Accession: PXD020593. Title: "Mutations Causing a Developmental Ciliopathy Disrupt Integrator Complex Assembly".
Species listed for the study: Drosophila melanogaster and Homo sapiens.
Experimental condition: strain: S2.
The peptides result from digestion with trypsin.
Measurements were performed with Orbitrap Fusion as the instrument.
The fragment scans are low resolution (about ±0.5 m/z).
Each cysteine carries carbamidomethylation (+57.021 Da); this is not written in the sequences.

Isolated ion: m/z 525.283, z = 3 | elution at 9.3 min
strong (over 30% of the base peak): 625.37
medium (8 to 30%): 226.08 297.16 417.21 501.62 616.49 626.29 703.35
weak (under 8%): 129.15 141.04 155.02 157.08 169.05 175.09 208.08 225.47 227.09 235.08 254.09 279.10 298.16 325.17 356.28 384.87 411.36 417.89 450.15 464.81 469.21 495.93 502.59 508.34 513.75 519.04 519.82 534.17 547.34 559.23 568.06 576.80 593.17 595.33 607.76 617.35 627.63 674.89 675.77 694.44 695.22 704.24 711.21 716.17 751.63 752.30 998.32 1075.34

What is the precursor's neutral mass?
The neutral mass is 1572.827 Da, from (m/z − 1.00728) × 3.

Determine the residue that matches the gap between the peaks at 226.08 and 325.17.
The gap equals 99.09 and corresponds to valine (V), which has a residue mass of 99.07.

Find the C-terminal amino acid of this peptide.
R (arginine).

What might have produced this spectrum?
#1 APGVPHSHTRPYVR, very strong

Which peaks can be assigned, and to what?
y10++ (625.37); y12++ (703.35); y13+++ (501.62); a4 (297.16); b3 (226.08); y10-H2O++ (616.49); y10+++ (417.21); y9++ (576.80); y8++ (508.34); a2 (141.04); b2 (169.05); b4 (325.17); y11++ (674.89); y1 (175.09); y12-H2O++ (694.44)

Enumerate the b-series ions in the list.
b2, b3 and b4.

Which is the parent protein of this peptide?
Large ribosomal subunit protein eL18 (RpL18, Q9VS34, Drosophila melanogaster), residues 155 to 168.

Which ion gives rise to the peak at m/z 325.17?
The peak at m/z 325.17 is the ion b4, which here means the first 4 residues (APGV), charge 1+.